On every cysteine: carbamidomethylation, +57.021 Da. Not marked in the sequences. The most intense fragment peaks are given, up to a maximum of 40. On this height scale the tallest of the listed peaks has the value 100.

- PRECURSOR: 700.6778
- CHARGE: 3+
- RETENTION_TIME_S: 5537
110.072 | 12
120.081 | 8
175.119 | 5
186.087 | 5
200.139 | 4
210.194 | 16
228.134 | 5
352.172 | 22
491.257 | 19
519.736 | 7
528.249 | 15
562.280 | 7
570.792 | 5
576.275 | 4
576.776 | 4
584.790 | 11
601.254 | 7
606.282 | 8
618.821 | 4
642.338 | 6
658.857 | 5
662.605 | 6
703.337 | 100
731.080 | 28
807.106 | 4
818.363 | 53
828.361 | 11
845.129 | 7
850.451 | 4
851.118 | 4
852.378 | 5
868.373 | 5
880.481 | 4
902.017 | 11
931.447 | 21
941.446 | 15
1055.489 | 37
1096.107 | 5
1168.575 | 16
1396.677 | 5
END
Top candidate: ANLGHYGDINLLDPDTSQR as its M+1 isotope
Estimated confidence: highly likely
Mods: none; Molecular formula: C89H139N27O32; Share of listed intensity explained: 73%; Backbone bonds with an ion: 10 of 18; Measured neutral mass: 2099.012 Da (M+1 peak); Order not fixed by the main ion series: A1-N2, L3-D8, T16-Q18
Assignments: 175.119 [y1+]; 491.257 [y4+]; 606.282 [y5+]; 703.337 [y6+]; 352.172 [y6++]; 818.363 [y7+]; 931.447 [y8+]; 186.087 [b2+]; 828.361 [b8+]; 941.446 [b9+]; 1055.489 [b10+]; 528.249 [b10++]; 1168.575 [b11+]; 584.790 [b11++]; 1396.677 [b13+]; 519.736 [b10-NH3++]; 576.275 [b11-NH3++]; 200.139 [internal-NL-CO]; 228.134 [internal-NL]; 110.072 [immonium H]; 576.776 [b11-NH3++ 13C]

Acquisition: In terms of species, the sample is from Homo sapiens. Recorded for this sample: strain: U2OS; material: cells; method: Q Exactive HF. Enzymatic digestion was performed using trypsin. Fragmentation: HCD.